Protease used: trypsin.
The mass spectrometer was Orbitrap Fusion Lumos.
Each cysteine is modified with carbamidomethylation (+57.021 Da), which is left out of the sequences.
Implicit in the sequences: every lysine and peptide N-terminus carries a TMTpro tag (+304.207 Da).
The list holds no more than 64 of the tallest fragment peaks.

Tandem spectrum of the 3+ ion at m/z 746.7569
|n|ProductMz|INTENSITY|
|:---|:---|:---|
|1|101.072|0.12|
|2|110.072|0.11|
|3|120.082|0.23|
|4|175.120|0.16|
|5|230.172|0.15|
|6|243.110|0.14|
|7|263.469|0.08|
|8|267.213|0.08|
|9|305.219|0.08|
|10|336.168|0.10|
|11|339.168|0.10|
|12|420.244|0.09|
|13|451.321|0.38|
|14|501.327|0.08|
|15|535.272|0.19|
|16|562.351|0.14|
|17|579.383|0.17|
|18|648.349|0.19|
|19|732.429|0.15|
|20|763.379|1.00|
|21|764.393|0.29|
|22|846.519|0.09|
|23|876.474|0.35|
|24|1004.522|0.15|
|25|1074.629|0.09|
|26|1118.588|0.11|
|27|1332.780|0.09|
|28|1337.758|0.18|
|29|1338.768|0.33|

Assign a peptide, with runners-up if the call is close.
DDIDLQNLIDSLQK
Est. probability: 0.99

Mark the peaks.
763.379 = b4, 451.321 = y1, 876.474 = b5, 648.349 = b3, 535.272 = b2, 579.383 = y2, 1004.522 = b6, 243.110 = int(QN), 562.351 = y2-NH3, 101.072 = immonium Q, 420.244 = b1

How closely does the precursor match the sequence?
The theoretical m/z is 746.7540, which gives an error of +3.9 ppm.

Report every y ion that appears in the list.
y1 and y2.

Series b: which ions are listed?
b1, b2, b3, b4, b5 and b6.

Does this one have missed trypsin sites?
There are none.